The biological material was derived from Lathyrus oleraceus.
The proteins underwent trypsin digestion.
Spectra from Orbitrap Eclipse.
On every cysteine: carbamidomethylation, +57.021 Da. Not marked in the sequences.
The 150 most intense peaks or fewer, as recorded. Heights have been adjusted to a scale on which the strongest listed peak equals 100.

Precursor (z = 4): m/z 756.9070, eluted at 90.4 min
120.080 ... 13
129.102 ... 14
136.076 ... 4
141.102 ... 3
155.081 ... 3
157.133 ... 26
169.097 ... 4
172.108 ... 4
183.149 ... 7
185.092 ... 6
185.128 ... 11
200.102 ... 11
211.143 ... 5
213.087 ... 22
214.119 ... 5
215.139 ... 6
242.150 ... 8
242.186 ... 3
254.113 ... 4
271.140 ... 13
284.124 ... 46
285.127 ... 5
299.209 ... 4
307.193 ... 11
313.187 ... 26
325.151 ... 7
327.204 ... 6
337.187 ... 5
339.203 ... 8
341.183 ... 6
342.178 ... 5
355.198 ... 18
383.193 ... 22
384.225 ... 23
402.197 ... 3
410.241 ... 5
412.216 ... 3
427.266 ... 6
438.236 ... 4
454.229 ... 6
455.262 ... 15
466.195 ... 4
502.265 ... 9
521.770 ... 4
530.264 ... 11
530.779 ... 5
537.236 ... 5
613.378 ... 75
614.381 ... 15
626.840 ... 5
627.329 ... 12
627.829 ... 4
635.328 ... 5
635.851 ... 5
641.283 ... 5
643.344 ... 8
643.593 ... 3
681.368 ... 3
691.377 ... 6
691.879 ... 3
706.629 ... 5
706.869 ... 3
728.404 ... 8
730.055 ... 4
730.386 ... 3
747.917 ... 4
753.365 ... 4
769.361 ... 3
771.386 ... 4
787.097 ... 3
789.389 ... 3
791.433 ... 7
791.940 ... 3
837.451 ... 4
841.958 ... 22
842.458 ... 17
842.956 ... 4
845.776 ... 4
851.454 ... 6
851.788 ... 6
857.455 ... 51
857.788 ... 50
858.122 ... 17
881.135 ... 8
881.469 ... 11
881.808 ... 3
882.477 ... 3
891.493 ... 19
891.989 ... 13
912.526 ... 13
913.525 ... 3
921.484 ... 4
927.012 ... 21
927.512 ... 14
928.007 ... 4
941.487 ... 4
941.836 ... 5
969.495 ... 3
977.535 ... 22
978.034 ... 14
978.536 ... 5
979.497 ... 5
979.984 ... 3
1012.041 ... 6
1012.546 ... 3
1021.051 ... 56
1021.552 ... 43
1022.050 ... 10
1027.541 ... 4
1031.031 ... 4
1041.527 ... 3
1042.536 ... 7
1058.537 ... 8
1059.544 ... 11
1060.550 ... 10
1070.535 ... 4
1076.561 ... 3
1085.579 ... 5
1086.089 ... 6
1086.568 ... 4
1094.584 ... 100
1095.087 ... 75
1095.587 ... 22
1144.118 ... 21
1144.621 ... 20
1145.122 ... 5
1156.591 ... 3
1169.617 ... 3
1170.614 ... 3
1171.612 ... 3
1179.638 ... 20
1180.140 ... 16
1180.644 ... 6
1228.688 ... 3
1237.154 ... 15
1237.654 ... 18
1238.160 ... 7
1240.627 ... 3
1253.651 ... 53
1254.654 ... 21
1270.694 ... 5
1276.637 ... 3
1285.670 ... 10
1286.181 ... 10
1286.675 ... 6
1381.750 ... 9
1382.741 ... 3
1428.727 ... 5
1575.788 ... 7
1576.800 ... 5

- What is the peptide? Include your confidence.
  ALQAAPDAVFSTAVTSLKPEDALDPNRVK [0.99]

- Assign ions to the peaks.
  613.378: y5; 307.193: y5^2; 728.404: y6; 912.526: y8; 1156.591: y10; 1253.651: y11; 627.329: y11^2; 1381.750: y12; 691.377: y12^2; 747.917: y13^2; 791.433: y14^2; 841.958: y15^2; 891.493: y16^2; 927.012: y17^2; 977.535: y18^2; 1021.051: y19^2; 1094.584: y20^2; 730.055: y20^3; 1144.118: y21^2; 1179.638: y22^2; 1237.154: y23^2; 1285.670: y24^2; 857.455: y24^3; 881.135: y25^3; 185.128: b2; 313.187: b3; 384.225: b4; 455.262: b5; 837.451: b9; 129.102: y1-18; 1012.041: y19-18^2; 1085.579: y20-18^2; 438.236: b5-17; 157.133: a2; 427.266: a5; 141.102: int AP-28; 169.097: int AP; 172.108: int QA-28; 185.092: int PD-28; 200.102: int QA; 213.087: int PD; 242.150: int LQ; 242.186: int LK; 271.140: int QAA; 284.124: int APD; 337.187: int KPE-18; 355.198: int KPE; 383.193: int PDAV; 530.264: int PDAVF; 120.080: immonium F; 285.127: int APD isotope; 614.381: y5 isotope; 627.829: y11^2 isotope; 691.879: y12^2 isotope; 730.386: y20^3 isotope; 791.940: y14^2 isotope; 842.458: y15^2 isotope; 842.956: y15^2 2nd isotope; 857.788: y24^3 isotope; 858.122: y24^3 2nd isotope; 881.469: y25^3 isotope; 881.808: y25^3 2nd isotope; 891.989: y16^2 isotope; 913.525: y8 isotope; 927.512: y17^2 isotope; 928.007: y17^2 2nd isotope; 978.034: y18^2 isotope; 978.536: y18^2 2nd isotope; 1012.546: y19-18^2 isotope; 1021.552: y19^2 isotope; 1022.050: y19^2 2nd isotope; 1086.089: y20-18^2 isotope; 1095.087: y20^2 isotope; 1095.587: y20^2 2nd isotope; 1144.621: y21^2 isotope; 1145.122: y21^2 2nd isotope; 1180.140: y22^2 isotope; 1180.644: y22^2 2nd isotope; 1237.654: y23^2 isotope; 1238.160: y23^2 2nd isotope; 1254.654: y11 isotope; 1286.181: y24^2 isotope; 1286.675: y24^2 2nd isotope

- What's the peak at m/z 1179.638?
  m/z 1179.638 = y22^2; the last 22 residues (AVFSTAVTSLKPEDALDPNRVK), charge 2+.

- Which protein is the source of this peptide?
  3-deoxy-manno-octulosonate cytidylyltransferase (KIW84_056404, A0A9D5AMJ8, Pisum sativum), residues 169 to 197.